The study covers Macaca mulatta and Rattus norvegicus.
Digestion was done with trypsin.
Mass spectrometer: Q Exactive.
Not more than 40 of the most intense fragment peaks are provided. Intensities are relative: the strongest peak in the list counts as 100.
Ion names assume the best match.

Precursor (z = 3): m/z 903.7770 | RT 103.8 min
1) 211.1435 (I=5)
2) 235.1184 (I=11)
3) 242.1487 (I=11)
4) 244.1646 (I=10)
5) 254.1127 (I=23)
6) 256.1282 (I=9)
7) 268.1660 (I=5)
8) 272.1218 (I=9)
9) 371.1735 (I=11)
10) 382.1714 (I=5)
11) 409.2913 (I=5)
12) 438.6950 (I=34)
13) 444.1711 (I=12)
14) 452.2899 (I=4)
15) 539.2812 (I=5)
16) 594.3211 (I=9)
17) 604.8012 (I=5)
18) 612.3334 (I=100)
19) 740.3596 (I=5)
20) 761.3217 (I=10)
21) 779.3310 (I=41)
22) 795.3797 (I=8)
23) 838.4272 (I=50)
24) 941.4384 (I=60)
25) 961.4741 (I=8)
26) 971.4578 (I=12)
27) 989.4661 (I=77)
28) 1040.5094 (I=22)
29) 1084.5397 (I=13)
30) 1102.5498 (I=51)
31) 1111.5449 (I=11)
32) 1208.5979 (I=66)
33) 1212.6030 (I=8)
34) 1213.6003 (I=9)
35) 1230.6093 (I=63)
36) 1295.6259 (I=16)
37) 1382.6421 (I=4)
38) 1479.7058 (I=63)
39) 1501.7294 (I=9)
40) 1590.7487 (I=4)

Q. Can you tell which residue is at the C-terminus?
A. K, that is, lysine.

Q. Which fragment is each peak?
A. int. PL = 211.1435; b2 = 235.1184; int. IQ = 242.1487; y2 = 244.1646; int. PSS-H2O = 254.1127; int. TPG = 256.1282; int. PAV = 268.1660; int. PSS = 272.1218; int. PAVC = 371.1735; b9++ = 438.6950; int. PGSSD = 444.1711; int. PSSPAV = 539.2812; y6-H2O = 594.3211; y12++ = 604.8012; y6 = 612.3334; y15++ = 740.3596; b8-H2O = 761.3217; b8 = 779.3310; y16-H2O++ = 795.3797; y8 = 838.4272; y9 = 941.4384; a10 = 961.4741; b10-H2O = 971.4578; b10 = 989.4661; y10 = 1040.5094; b11-H2O = 1084.5397; b11 = 1102.5498; y11 = 1111.5449; y12 = 1208.5979; b12-H2O = 1212.6030; b12-H2O isotope = 1213.6003; b12 = 1230.6093; y13 = 1295.6259; y15 = 1479.7058; b15 = 1501.7294; y16-NH3 = 1590.7487

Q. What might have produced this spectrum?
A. HPTPGSSDPLIQPSSPAVCPEPPSSPK (99%)

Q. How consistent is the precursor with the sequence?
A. Referenced to the computed m/z of 903.7778, the error is -0.9 ppm.

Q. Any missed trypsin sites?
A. No, none.